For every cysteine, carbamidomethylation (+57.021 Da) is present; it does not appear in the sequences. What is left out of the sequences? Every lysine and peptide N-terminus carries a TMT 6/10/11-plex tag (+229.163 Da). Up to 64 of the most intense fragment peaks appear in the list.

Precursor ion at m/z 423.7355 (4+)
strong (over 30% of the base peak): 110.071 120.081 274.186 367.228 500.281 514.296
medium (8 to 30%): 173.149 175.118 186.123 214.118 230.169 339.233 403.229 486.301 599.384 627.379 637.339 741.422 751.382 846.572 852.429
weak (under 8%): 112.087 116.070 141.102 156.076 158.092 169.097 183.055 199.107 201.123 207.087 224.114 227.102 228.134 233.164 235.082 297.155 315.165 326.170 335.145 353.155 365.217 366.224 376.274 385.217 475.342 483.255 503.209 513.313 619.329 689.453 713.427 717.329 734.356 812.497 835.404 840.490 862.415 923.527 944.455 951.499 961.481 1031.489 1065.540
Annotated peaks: y1 +R 175.118, y2 +V 274.186, y3 +E 403.229, y4 +P 500.281, y5 +H 637.339, y6 +N 751.382, y7 +T 852.429, y8 +V 951.499, y9 +N 1065.540, b1 +H 367.228, b2 +F 514.296, b3 +I 627.379, b4 +N 741.422, b5 +V 840.490, y1-NH3 158.092, y3-H2O 385.217, y4-NH3 483.255, y5-H2O 619.329, y6-NH3 734.356, y7-NH3 835.404, b6-H2O 923.527, a1 339.233, a2 486.301, a3 599.384, a4 713.427, a5 812.497, int(NV-CO) 186.123, int(PE-CO) 199.107, int(VT) 201.123, int(NV) 214.118, int(PE) 227.102, int(IN) 228.134, int(NVT-H2O) 297.155, int(NVT) 315.165, int(PEV) 326.170, int(TNH-H2O) 335.145, int(TNH) 353.155, H immonium 110.071, R-NH3 immonium 112.087, F immonium 120.081, whole tag 230.169
Assignment: HFINVTNHPEVR
Estimated probability: 99%
Mods: only the fixed ones
Precursor mass error: +1.3 ppm
Share of listed intensity explained: 88%
Bond coverage: 11 of 11
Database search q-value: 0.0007
From protein: Vitellogenin (NEMVEDRAFT_v1g205229, A7S177)
Protein's organism: Nematostella vectensis

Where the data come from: Species of origin: Nematostella vectensis. Sample conditions: material: decellularized mesoglea (extracellular matrix). The protease here was trypsin. Data were collected on Q Exactive.